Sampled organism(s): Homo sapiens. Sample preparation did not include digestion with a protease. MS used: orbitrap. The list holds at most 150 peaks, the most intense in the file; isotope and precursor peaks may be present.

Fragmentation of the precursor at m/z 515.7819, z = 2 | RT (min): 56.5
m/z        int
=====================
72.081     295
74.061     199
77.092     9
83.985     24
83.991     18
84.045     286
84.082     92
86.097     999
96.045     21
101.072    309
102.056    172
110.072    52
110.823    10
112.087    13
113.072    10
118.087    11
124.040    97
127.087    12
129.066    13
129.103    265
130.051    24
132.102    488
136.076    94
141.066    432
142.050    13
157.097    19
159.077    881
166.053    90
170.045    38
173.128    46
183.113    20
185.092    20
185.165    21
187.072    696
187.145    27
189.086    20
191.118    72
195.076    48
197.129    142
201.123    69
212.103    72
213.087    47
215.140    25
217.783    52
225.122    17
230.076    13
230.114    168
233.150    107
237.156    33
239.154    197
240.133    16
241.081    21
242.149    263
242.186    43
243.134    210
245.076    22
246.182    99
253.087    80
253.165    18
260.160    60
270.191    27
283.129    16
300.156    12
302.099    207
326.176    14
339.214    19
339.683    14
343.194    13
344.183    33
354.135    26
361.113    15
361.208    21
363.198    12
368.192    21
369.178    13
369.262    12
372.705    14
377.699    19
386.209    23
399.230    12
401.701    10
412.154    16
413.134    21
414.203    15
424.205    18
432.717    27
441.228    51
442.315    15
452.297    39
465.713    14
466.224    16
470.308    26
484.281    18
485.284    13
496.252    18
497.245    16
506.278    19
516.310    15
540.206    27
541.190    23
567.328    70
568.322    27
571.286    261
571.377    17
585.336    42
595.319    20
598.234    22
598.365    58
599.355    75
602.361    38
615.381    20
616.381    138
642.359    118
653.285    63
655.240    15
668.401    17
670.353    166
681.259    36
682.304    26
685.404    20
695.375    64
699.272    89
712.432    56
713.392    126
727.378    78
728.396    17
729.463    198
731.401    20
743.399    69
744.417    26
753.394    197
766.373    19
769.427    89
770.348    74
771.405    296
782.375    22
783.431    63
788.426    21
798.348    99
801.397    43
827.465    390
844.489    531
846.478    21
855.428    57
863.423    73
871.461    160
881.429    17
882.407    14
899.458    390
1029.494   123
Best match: GEDLRVTQI
Chance of being right: 99%
Elemental formula: C43H75N13O16; Theoretical neutral mass: 1029.5455 Da; Mass error: +3.7 ppm; Intensity explained: 65%; Cleavages seen: 7 of 8; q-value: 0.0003; Taxon: Homo sapiens; Neutral mass: 1029.549 Da
Interpreted peaks: [(72.081, "Imm-V"), (74.061, "Imm-T"), (84.045, "Imm-E-H2O"), (86.097, "Imm-L/I"), (101.072, "Imm-Q"), (102.056, "Imm-E"), (112.087, "Imm-R-NH3"), (132.102, "y1"), (159.077, "a2"), (173.128, "internal VT-CO"), (183.113, "internal VT-H2O"), (187.072, "b2"), (201.123, "internal VT"), (212.103, "internal TQ-H2O"), (230.114, "internal TQ"), (242.149, "y2-H2O"), (243.134, "y2-NH3"), (245.076, "internal ED"), (260.160, "y2"), (270.191, "internal LR"), (302.099, "b3"), (343.194, "y3-H2O"), (344.183, "y3-NH3"), (361.208, "y3"), (369.262, "internal LRV"), (386.209, "b7 2+"), (441.228, "b8-H2O 2+"), (470.308, "internal LRVT"), (485.284, "internal RVTQ"), (571.286, "b5"), (598.365, "y5-H2O"), (599.355, "y5-NH3"), (616.381, "y5"), (642.359, "a6"), (670.353, "b6"), (712.432, "y6-NH3"), (729.463, "y6"), (753.394, "b7-H2O"), (771.405, "b7"), (827.465, "y7-NH3"), (844.489, "y7"), (871.461, "a8"), (899.458, "b8")]